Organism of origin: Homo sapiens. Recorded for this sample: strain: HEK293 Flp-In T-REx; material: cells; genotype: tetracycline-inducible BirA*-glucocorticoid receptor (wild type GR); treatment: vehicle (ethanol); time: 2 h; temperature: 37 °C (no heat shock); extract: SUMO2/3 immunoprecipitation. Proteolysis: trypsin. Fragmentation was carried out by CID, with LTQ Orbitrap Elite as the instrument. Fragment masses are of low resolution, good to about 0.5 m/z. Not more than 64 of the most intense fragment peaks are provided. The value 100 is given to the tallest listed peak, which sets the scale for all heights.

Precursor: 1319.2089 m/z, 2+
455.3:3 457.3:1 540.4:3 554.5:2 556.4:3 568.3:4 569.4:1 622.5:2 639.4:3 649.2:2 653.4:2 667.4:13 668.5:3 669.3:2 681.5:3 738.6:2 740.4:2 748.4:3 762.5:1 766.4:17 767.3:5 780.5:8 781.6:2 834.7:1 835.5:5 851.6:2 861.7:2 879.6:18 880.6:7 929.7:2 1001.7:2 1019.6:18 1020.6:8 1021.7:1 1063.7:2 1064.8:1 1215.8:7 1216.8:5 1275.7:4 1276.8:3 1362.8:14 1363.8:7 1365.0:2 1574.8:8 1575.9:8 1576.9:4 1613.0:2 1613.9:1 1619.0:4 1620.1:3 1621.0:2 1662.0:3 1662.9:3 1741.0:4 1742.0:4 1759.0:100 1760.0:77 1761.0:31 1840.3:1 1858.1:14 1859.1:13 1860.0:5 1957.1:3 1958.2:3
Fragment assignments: y6+ 738.6; y7+ +P 835.5; y9+ +PS 1019.6; y11+ +PV 1215.8; y12+ +F 1362.8; y14+ +PD 1574.8; y15+ +S 1662.0; y16+ +P 1759.0; y17+ +V 1858.1; y17++ 929.7; y18+ +V 1957.1; b5+ 568.3; b6+ +L 681.5; b7+ +V 780.5; b8+ +V 879.6; b10+ +PS 1063.7; b12+ +PD 1275.7; b15+ +FPV 1619.0; y16-H2O+ 1741.0; b7-H2O+ 762.5; b8-H2O+ 861.7; a5+ 540.4; a8+ 851.6; b5+ M+1 569.4; b7+ M+1 781.6; b8+ M+1 880.6; y9+ M+1 1020.6; b10+ M+1 1064.8; y11+ M+1 1216.8; b12+ M+1 1276.8; y12+ M+1 1363.8; y14+ M+1 1575.9; b15+ M+1 1620.1; y15+ M+1 1662.9; y16+ M+1 1760.0; y17+ M+1 1859.1; y18+ M+1 1958.2
Putative peptide: IPLDELVVPSPDFPVPSPYLLSDK
Conf.: high
Competing matches: none close
Modified residues: none
Calculated mass: 2636.3989 Da
Precursor mass error: +1.6 ppm
Matched intensity: 76%
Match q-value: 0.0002
From protein: BEN domain-containing protein 3 (BEND3, Q5T5X7)
Residues: 701-724
Protein's organism: Homo sapiens
Stretches of unproven order: I1-E5, P11-D12, P14-V15, P16-S17, Y19-K24